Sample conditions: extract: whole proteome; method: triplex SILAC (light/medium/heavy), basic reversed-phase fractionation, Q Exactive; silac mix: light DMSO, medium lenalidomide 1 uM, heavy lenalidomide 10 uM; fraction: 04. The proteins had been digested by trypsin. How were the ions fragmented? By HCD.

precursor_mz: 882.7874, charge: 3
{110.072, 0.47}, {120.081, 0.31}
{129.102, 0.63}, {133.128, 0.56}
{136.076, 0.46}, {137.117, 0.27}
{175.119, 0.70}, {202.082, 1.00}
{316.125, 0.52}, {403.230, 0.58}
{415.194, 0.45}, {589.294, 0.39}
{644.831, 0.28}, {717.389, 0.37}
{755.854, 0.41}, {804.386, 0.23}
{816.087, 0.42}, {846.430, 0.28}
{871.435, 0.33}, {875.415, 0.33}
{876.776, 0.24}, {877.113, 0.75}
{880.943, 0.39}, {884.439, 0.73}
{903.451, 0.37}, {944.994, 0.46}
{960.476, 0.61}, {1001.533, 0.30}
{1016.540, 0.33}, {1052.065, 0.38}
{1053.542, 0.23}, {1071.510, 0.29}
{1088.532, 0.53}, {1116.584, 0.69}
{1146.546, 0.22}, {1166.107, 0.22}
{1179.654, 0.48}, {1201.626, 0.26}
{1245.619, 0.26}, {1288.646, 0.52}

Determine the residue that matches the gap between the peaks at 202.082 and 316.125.
Between the peaks lies a gap of 114.043, matching asparagine (N), for which the residue mass is 114.043.

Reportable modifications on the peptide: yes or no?
Negative.

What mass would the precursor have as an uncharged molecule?
2645.340 Da, the result of (m/z minus 1.00728) times 3.

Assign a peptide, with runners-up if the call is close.
NSNVETLKMEVISLQNEKADLDR
Confidence: near certain

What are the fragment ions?
y1 at 175.119, y3 at 403.230, y5 at 589.294, y6 at 717.389, y7 at 846.430, y8 at 960.476, y9 at 1088.532, y10 at 1201.626, y11 at 1288.646, y11^2+ at 644.831, y15^2+ at 880.943, y16^2+ at 944.994, y17^2+ at 1001.533, y18^2+ at 1052.065, y19^2+ at 1116.584, y20^2+ at 1166.107, b2 at 202.082, b3 at 316.125, b4 at 415.194, b10 at 1146.546, b11 at 1245.619, y9-NH3 at 1071.510, precursor-H2O^3+ at 876.776, precursor-NH3^3+ at 877.113

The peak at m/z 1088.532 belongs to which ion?
Peak at m/z 1088.532, assigned y9: the last 9 residues (QNEKADLDR), charge 1+.

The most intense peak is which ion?
mz=202.082; ion=b2; description=the first 2 residues (NS), charge 1+

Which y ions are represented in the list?
y1, y3, y5, y6, y7, y8, y9, y10, y11, y15, y16, y17, y18, y19 and y20.

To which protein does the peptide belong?
DNA repair protein RAD50 (RAD50, Q92878), residues 494 to 516.